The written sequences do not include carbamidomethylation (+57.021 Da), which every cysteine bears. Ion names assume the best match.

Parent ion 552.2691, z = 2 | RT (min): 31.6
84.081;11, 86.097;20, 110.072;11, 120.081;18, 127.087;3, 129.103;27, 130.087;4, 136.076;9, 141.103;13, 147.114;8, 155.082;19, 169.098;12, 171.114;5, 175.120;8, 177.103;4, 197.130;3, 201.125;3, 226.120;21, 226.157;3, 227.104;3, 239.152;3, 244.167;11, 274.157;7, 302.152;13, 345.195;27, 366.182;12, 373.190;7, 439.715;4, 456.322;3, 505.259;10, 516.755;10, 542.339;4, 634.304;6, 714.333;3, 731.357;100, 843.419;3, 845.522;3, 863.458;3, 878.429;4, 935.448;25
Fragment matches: 120.081 is imm F, 127.087 is int. PG-CO, 141.103 is a2, 155.082 is int. PG, 169.098 is b2, 175.120 is y1, 226.120 is b3, 227.104 is int. PE, 302.152 is int. PGF, 345.195 is a4, 366.182 is y6(2+), 373.190 is b4, 439.715 is y7(2+), 505.259 is y4, 516.755 is y9(2+), 634.304 is y5, 714.333 is y6-NH3, 731.357 is y6, 878.429 is y7, 935.448 is y8
Call: APGFPEVCAR, probability 99%
Modifications: only the fixed ones
Formula: C48H74N14O14S
Calculated mass: 1102.5230 Da
Cleavages seen: 7 of 9
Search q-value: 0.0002

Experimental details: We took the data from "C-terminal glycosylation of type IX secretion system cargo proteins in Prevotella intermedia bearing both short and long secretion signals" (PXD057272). Biological source: Prevotella intermedia ATCC 25611 = DSM 20706. Sample conditions: strain: ATCC 25611; medium: brain-heart infusion and tryptic soy broth with hemin, vitamin K and cysteine; time: 24 h growth. The enzyme used for digestion was trypsin. The mass spectrometer used for acquisition was Orbitrap Fusion Lumos.